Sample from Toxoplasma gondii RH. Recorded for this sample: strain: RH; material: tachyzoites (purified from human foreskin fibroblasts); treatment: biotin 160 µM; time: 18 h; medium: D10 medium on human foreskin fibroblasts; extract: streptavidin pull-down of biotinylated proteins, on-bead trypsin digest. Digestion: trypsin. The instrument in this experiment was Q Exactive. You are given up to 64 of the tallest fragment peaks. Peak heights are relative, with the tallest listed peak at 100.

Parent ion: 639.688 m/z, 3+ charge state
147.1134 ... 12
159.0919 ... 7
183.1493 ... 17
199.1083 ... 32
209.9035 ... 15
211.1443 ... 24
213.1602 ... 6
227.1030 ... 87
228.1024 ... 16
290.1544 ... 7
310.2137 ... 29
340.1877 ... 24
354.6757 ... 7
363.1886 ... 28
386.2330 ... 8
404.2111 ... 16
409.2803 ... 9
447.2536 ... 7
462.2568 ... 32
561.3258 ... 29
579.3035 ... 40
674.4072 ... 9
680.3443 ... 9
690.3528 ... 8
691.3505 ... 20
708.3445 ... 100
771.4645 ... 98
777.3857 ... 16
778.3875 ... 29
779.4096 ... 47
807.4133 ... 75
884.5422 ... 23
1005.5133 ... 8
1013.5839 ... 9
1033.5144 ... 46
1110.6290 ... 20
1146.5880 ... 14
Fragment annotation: 147.11 = y1; 363.19 = y3; 462.26 = y4; 561.33 = y5; 674.41 = y6; 771.46 = y7; 386.23 = y7^2; 884.54 = y8; 1013.58 = y9; 579.30 = b5; 290.15 = b5^2; 708.34 = b6; 354.68 = b6^2; 807.41 = b7; 404.21 = b7^2; 1033.51 = b9; 1146.59 = b10; 447.25 = b4-NH3; 1005.51 = a9; 183.15 = internal LP-CO; 199.11 = internal PE-CO; 211.14 = internal LP; 213.16 = internal LV; 227.10 = internal PE; 310.21 = internal PLV; 340.19 = internal PEL; 409.28 = internal PLVV
Best candidate: GHRIDEVPELPLVVSEK, firm, 99%
Mods: none
Chemical formula: C85H141N23O27
Bond coverage: 11 of 16
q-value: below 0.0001
Observed mass: 1916.042 Da